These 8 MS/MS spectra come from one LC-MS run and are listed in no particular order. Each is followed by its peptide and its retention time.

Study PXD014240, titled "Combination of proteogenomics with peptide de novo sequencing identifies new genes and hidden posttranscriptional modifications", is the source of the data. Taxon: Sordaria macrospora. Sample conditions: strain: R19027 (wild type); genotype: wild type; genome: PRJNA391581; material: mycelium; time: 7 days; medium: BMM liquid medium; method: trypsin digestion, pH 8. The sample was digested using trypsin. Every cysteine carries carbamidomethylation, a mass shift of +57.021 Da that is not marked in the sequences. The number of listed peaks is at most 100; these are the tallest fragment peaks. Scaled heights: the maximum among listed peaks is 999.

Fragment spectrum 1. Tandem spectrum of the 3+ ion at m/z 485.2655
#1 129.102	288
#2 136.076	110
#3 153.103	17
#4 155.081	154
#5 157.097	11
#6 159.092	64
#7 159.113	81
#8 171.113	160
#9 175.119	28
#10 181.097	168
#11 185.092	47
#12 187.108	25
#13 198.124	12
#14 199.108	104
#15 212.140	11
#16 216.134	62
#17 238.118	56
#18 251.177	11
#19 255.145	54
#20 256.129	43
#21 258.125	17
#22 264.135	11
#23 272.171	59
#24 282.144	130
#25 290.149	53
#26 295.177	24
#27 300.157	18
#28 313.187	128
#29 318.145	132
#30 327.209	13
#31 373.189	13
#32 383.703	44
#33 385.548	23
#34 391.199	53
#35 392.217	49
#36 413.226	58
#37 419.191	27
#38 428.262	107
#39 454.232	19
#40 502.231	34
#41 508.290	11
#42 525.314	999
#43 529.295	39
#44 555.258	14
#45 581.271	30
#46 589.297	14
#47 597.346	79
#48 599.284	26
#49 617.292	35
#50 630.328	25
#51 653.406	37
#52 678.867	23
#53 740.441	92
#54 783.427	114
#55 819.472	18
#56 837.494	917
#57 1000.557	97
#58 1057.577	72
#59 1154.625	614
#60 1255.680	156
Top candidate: PTTPGYPSKPGVPR, probability 0.99
Ion assignments: y1 at 175.12, y2 at 272.17, y4 at 428.26, y5 at 525.31, y6 at 653.41, y6^2+ at 327.21, y7 at 740.44, y8 at 837.49, y9 at 1000.56, y10 at 1057.58, y10^2+ at 529.30, y11 at 1154.63, y11^3+ at 385.55, y12 at 1255.68, y13^2+ at 678.87, b2 at 199.11, b3 at 300.16, b5 at 454.23, b6 at 617.29, y2-NH3 at 255.15, y5-NH3 at 508.29, b2-H2O at 181.10, b3-H2O at 282.14, b6-H2O at 599.28, a2 at 171.11, a6 at 589.30, internal GV-CO at 129.10, internal PG at 155.08, internal GV at 157.10, internal PS at 185.09, internal SK-H2O at 198.12, internal SK at 216.13, internal TPG-H2O at 238.12, internal TPG at 256.13, internal PSK-H2O at 295.18, internal PSK at 313.19, internal PGY at 318.15, internal TPGY at 419.19, internal PGYPS at 502.23, internal PGYPSK at 630.33, imm. Y at 136.08
tR = 20.8 min

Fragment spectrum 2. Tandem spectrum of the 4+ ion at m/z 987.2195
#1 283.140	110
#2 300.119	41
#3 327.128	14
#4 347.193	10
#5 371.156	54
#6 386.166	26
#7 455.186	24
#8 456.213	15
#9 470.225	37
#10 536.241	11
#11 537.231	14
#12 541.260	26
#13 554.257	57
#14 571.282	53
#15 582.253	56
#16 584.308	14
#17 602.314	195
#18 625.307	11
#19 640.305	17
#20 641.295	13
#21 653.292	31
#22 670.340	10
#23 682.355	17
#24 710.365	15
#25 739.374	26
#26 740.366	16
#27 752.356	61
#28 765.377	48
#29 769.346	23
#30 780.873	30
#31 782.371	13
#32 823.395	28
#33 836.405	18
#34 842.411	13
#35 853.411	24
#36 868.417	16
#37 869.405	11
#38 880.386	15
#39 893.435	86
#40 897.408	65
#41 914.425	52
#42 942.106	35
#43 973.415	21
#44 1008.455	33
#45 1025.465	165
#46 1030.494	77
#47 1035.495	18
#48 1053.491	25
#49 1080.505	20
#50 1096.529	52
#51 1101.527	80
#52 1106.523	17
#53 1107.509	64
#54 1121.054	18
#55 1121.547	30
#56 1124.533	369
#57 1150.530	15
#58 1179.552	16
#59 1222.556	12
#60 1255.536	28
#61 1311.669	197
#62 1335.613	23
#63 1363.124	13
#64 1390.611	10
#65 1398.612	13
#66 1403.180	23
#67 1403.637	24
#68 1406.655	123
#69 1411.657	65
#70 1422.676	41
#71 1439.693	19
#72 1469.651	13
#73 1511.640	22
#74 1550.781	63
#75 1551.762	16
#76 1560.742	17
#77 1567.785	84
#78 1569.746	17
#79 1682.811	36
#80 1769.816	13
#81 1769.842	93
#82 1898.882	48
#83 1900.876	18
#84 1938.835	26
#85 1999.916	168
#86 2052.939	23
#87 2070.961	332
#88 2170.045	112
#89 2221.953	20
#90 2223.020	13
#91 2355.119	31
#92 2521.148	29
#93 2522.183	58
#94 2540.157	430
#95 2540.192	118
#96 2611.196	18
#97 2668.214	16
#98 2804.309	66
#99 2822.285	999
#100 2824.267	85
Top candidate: AGQEGKPNDQVPGGAPSDAVATESN(+0.98)QQPIAHGAYPGTAEK, probability 0.90
Ion assignments: y3 at 347.19, y6 at 602.31, y7 at 765.38, y8 at 836.41, y9 at 893.44, y10 at 1030.49, y11 at 1101.53, y13 at 1311.67, y15 at 1567.79, y16 at 1682.81, y17 at 1769.84, y18 at 1898.88, y19 at 1999.92, y20 at 2070.96, y21 at 2170.05, y22^2+ at 1121.05, y25 at 2540.19, y26 at 2611.20, y27 at 2668.21, y28^2+ at 1363.12, y29 at 2822.29, y29^2+ at 1411.66, b4 at 386.17, b6 at 571.28, b8 at 782.37, b9 at 897.41, b10 at 1025.47, b11 at 1124.53, b14 at 1335.61, b15 at 1406.66, b16^2+ at 752.36, y6-H2O at 584.31, y14-NH3 at 1422.68, y15-NH3 at 1550.78, y20-H2O at 2052.94, y25-H2O at 2522.18, y29-H2O at 2804.31, y38-NH3^2+ at 1900.88, b6-NH3 at 554.26, b9-NH3 at 880.39, b10-NH3 at 1008.46, b11-H2O at 1106.52, b11-NH3 at 1107.51, b23-NH3^2+ at 1080.51, a9 at 869.41, a11 at 1096.53, internal PGGA at 283.14, internal PSD at 300.12, internal PND at 327.13, internal APSD at 371.16, internal PNDQ at 455.19, internal PSDAV at 470.23, internal PSDAVA at 541.26, y22^2+ M+1 at 1121.55
tR = 37.9 min

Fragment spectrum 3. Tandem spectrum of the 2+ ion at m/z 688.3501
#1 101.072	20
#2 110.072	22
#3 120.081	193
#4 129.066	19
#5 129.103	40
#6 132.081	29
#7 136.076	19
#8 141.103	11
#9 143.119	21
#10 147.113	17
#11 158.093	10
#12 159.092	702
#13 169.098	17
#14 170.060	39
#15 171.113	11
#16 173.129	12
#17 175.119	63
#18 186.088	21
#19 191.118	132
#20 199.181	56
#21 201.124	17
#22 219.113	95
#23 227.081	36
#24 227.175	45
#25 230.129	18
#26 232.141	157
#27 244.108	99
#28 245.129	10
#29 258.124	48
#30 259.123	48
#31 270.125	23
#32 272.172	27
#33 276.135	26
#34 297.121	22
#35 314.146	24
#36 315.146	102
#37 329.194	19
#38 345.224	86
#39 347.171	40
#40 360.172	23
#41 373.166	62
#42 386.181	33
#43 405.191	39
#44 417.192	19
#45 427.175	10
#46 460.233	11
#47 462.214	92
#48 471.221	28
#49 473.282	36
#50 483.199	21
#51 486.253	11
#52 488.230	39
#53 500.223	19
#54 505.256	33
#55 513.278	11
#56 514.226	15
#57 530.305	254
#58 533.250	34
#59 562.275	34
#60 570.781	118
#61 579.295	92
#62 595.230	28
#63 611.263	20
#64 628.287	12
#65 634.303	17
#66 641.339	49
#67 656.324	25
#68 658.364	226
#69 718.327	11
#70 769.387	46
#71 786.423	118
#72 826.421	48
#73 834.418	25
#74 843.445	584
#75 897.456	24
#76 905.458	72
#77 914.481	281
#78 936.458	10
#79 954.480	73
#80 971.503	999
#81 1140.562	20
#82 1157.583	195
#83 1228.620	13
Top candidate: FAWGAGQQGQLGR, probability 0.99
Ion assignments: y1 at 175.12, y2 at 232.14, y3 at 345.22, y4 at 473.28, y5 at 530.31, y6 at 658.36, y7 at 786.42, y8 at 843.45, y9 at 914.48, y10 at 971.50, y10^2+ at 486.25, y11 at 1157.58, y11^2+ at 579.30, y12 at 1228.62, b2 at 219.11, b3 at 405.19, b4 at 462.21, b5 at 533.25, b7 at 718.33, y1-NH3 at 158.09, y5-NH3 at 513.28, y6-NH3 at 641.34, y8-NH3 at 826.42, y9-NH3 at 897.46, y10-NH3 at 954.48, y11-NH3 at 1140.56, y11-NH3^2+ at 570.78, a2 at 191.12, a5 at 505.26, internal GA at 129.07, internal LG-CO at 143.12, internal LG at 171.11, internal GQ at 186.09, internal AW-CO at 230.13, internal WG at 244.11, internal AW at 258.12, internal GQQ at 314.15, internal AWG at 315.15, internal AWGA at 386.18, imm. Q at 101.07, imm. F at 120.08, imm. W at 159.09
tR = 42.1 min

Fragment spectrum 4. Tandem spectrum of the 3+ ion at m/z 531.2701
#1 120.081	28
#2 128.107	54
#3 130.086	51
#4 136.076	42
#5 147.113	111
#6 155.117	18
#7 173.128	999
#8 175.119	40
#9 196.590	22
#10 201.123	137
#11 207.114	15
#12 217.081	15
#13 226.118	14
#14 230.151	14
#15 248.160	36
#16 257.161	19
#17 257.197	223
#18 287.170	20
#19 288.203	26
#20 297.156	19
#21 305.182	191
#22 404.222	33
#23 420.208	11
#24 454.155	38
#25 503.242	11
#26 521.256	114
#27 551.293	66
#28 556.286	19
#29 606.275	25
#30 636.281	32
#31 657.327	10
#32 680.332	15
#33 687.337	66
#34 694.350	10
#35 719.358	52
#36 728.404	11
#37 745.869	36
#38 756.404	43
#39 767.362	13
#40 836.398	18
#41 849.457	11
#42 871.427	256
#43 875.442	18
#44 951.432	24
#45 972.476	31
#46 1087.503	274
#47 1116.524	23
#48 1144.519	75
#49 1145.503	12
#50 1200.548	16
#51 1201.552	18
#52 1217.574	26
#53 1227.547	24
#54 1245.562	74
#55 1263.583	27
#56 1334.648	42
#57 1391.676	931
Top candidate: TVGGGIRDTVDTDGTK, probability 0.99
Ion assignments: y1 at 147.11, y2 at 248.16, y3 at 305.18, y4 at 420.21, y5 at 521.26, y6 at 636.28, y8 at 836.40, y9 at 951.43, y13 at 1334.65, y14 at 1391.68, y15^2+ at 745.87, b2 at 201.12, b8 at 756.40, y1-NH3 at 130.09, y3-H2O at 287.17, y5-H2O at 503.24, y14-H2O^2+ at 687.34, b4-H2O at 297.16, a2 at 173.13, a3 at 230.15, a8 at 728.40, internal DT at 217.08
tR = 17.2 min

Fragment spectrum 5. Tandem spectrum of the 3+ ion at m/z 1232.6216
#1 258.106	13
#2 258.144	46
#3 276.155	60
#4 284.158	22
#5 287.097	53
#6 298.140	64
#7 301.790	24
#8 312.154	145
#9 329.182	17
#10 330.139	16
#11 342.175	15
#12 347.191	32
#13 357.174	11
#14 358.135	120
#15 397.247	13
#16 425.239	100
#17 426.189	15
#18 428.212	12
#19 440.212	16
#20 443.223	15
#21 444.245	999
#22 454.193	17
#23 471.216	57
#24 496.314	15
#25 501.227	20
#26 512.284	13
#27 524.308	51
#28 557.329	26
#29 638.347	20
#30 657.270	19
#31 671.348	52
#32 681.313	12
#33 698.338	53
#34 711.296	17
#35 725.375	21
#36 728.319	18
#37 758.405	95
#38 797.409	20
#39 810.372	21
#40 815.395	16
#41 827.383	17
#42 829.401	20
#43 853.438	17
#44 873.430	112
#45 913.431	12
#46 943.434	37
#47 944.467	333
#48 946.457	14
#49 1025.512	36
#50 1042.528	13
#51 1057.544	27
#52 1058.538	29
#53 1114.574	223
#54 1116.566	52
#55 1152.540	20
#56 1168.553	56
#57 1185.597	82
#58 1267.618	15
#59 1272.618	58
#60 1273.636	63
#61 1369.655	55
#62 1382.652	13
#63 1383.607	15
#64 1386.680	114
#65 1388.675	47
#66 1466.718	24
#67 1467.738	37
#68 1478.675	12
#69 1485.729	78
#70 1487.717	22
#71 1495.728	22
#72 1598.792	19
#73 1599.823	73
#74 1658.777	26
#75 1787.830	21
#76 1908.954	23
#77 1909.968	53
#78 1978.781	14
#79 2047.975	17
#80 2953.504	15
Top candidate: DGNAIN(+0.98)AAVQNVVDLYGAPDVLVNSAGIADSNIPAEK, probability 0.95
Ion assignments: y2 at 276.16, y3 at 347.19, y4 at 444.25, y5 at 557.33, y7 at 758.41, y8 at 873.43, y9 at 944.47, y10 at 1057.54, y11 at 1114.57, y12 at 1185.60, y13 at 1272.62, y14 at 1386.68, y15 at 1485.73, y19 at 1909.97, b3 at 287.10, b4 at 358.14, b5 at 471.22, b8 at 728.32, b9 at 827.38, b12 at 1168.55, b13 at 1267.62, b14 at 1382.65, b15 at 1495.73, b16 at 1658.78, y2-H2O at 258.14, y3-H2O at 329.18, y8-H2O^2+ at 428.21, y14-NH3 at 1369.66, y15-H2O at 1467.74, b5-NH3 at 454.19, b8-NH3 at 711.30, b9-NH3 at 810.37, a4 at 330.14, a5 at 443.22, internal N(+0.98)AA at 258.11, internal PAE at 298.14, internal PDV at 312.15, internal VQN at 342.18, internal N(+0.98)AAV at 357.17, internal PDVL at 425.24, internal PDVLV at 524.31, internal PDVLVN at 638.35, y10 M+1 at 1058.54
tR = 106.4 min

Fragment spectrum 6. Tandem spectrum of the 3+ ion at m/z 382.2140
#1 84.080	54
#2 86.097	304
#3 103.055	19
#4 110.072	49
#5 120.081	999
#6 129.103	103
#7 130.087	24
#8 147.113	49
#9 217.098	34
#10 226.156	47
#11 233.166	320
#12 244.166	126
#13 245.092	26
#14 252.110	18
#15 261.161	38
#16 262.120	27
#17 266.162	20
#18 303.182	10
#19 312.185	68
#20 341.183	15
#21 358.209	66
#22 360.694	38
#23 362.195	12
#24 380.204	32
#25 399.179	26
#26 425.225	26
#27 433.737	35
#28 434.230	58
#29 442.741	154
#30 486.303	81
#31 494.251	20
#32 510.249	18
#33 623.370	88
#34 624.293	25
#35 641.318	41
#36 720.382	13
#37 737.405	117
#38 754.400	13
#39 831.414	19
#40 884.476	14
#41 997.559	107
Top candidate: FIFNHKNPK, probability 0.99
Ion assignments: y1 at 147.11, y2 at 244.17, y3 at 358.21, y4 at 486.30, y5^2+ at 312.19, y6 at 737.41, y7 at 884.48, y7^2+ at 442.74, y8 at 997.56, b2 at 261.16, y1-H2O at 129.10, y1-NH3 at 130.09, y2-H2O at 226.16, y3-NH3 at 341.18, y6-NH3 at 720.38, y6-NH3^2+ at 360.69, y7-NH3^2+ at 434.23, b5-H2O at 641.32, a2 at 233.17, internal NH at 252.11, internal FN at 262.12, internal HK at 266.16, internal NHK at 380.20, internal FNH at 399.18, internal NHKN at 494.25, imm. K-NH3 at 84.08, imm. L/I at 86.10, imm. H at 110.07, imm. F at 120.08
tR = 8.3 min

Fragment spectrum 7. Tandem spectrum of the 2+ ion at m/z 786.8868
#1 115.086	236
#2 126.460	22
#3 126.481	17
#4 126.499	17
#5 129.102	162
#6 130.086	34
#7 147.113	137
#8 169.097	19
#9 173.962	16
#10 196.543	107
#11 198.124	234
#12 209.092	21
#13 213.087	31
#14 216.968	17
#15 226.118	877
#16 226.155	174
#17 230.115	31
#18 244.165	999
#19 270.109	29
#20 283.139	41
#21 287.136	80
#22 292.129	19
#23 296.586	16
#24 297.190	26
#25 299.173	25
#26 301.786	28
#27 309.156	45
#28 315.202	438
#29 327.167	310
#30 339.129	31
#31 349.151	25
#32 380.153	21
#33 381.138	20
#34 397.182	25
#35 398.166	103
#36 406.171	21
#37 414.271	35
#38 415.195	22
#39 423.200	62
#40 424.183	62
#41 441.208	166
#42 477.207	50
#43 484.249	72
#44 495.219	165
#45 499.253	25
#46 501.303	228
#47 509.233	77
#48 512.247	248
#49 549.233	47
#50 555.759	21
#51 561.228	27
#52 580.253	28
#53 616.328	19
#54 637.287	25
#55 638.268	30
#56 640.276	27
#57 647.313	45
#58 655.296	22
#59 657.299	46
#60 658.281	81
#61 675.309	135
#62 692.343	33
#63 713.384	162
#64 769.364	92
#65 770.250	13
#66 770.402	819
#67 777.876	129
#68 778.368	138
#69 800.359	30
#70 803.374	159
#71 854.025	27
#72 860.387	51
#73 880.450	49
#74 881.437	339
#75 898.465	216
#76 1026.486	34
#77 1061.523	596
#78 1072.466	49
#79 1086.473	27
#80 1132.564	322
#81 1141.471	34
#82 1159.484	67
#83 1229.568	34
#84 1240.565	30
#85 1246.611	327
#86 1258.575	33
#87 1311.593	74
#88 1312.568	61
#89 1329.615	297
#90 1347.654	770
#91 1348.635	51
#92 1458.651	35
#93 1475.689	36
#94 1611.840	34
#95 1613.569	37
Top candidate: PQTNAYQGPDSVAPK, probability 0.99
Ion assignments: y1 at 147.11, y2 at 244.17, y3 at 315.20, y4 at 414.27, y5 at 501.30, y6 at 616.33, y7 at 713.38, y8 at 770.40, y9 at 898.47, y10 at 1061.52, y11 at 1132.56, y12 at 1246.61, y13 at 1347.65, b2 at 226.12, b3 at 327.17, b4 at 441.21, b5 at 512.25, b6 at 675.31, b7 at 803.37, b8 at 860.39, b10 at 1072.47, b12 at 1258.58, b13 at 1329.62, y1-H2O at 129.10, y1-NH3 at 130.09, y2-H2O at 226.16, y3-H2O at 297.19, y9-H2O at 880.45, y9-NH3 at 881.44, y12-NH3 at 1229.57, b2-NH3 at 209.09, b3-H2O at 309.16, b4-H2O at 423.20, b4-NH3 at 424.18, b5-NH3 at 495.22, b6-H2O at 657.30, b6-NH3 at 658.28, b12-H2O at 1240.57, b13-H2O at 1311.59, b13-NH3 at 1312.57, a2 at 198.12, a3 at 299.17, a5 at 484.25, a6 at 647.31, precursor-H2O^2+ at 777.88, precursor-NH3^2+ at 778.37, internal AP at 169.10, internal PD at 213.09, internal QT at 230.12, internal GPD at 270.11, internal QGP at 283.14, internal TNA at 287.14, internal YQ at 292.13, internal NAY at 349.15, internal QGPD at 398.17, internal QTNA at 415.20, internal NAYQ at 477.21
tR = 23.6 min

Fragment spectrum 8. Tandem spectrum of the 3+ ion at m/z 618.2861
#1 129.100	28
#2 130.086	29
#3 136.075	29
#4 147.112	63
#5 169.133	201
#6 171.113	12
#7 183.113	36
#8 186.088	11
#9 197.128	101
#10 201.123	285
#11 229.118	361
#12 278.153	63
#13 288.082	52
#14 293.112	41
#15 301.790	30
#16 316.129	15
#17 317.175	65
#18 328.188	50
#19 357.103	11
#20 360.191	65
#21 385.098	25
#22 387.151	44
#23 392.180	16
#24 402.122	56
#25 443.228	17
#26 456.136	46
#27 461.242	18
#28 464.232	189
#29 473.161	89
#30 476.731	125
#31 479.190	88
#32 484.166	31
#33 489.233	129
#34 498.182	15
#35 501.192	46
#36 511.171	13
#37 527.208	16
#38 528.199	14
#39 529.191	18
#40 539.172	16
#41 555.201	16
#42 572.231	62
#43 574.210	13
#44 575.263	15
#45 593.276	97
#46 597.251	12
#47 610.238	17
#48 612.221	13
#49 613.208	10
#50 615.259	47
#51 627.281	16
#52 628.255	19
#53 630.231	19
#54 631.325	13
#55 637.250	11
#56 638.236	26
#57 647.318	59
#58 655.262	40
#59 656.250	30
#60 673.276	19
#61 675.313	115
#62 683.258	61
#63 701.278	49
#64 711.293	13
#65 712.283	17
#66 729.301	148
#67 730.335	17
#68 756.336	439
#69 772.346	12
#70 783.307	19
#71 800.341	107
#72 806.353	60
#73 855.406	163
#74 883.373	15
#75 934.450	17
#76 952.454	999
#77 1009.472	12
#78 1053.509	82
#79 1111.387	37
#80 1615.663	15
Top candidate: VEVN(+0.98)GDNATPVYEWMK, probability 0.95
Ion assignments: y1 at 147.11, y2 at 278.15, y3 at 464.23, y4 at 593.28, y5 at 756.34, y6 at 855.41, y7 at 952.45, y7^2+ at 476.73, y8 at 1053.51, b2 at 229.12, b3 at 328.19, b6 at 615.26, b7 at 729.30, b8 at 800.34, y1-H2O at 129.10, y1-NH3 at 130.09, y4-H2O at 575.26, y7-H2O at 934.45, b6-H2O at 597.25, b7-H2O at 711.29, b7-NH3 at 712.28, b8-NH3 at 783.31, b9-H2O at 883.37, a2 at 201.12, a8 at 772.35, internal PV-CO at 169.13, internal NA at 186.09, internal PV at 197.13, internal N(+0.98)GD at 288.08, internal YE at 293.11, internal EW at 316.13, internal PVY at 360.19, internal VN(+0.98)GD at 387.15, internal VYE at 392.18, internal N(+0.98)GDN at 402.12, internal TPVY at 461.24, internal YEW at 479.19, internal PVYE at 489.23, internal PVYEW at 675.31, internal PVYEWM at 806.35, imm. Y at 136.08
tR = 65.4 min